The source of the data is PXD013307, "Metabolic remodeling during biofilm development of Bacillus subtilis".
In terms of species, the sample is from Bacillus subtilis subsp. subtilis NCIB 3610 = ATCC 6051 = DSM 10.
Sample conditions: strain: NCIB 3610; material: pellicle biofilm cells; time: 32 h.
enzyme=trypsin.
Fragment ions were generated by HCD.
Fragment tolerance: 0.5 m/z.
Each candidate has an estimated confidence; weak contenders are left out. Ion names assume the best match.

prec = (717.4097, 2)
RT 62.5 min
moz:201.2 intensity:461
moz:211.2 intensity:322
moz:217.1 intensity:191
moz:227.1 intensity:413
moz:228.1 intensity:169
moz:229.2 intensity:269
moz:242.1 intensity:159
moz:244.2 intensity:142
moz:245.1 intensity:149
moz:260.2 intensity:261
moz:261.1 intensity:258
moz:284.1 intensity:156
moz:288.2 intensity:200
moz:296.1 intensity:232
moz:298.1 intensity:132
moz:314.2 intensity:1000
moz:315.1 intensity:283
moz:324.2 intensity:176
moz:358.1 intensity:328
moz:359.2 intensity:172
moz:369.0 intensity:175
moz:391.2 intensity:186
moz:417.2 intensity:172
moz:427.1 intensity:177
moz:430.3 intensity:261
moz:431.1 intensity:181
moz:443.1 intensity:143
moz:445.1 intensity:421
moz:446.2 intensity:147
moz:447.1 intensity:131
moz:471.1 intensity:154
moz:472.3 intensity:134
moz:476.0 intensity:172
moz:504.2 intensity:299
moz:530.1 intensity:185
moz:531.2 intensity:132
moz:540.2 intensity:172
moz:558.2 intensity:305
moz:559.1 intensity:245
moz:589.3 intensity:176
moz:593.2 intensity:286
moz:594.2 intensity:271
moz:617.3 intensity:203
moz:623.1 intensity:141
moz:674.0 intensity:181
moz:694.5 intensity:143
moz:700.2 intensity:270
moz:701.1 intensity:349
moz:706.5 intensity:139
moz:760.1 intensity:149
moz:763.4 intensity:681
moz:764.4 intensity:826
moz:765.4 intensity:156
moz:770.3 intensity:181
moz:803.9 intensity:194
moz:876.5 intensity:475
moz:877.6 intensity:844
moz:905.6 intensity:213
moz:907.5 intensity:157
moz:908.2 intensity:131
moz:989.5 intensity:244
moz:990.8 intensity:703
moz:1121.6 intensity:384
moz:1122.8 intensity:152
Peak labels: {"y2": 260.2, "y4": 430.3, "y5": 593.2, "y6": 706.5, "y7": 763.4, "y8": 876.5, "y9": 989.5, "y12++": 674.0, "b3": 314.2, "b4": 445.1, "b5": 558.2, "y2-H2O": 242.1, "b3-H2O": 296.1, "b4-H2O": 427.1, "b5-H2O": 540.2, "a4": 417.2, "b4 isotope": 446.2}
Peptide matches:
1. SPEMLLGIYGILK 99%
Molecular formula: C67H112N14O18S
Share of listed intensity explained: 31%
Bonds covered: 9 of 12
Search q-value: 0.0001
Species: Bacillus subtilis
Neutral mass: 1432.805 Da
Residues whose order the peaks leave open: P2-E3, G10-I11, L12-K13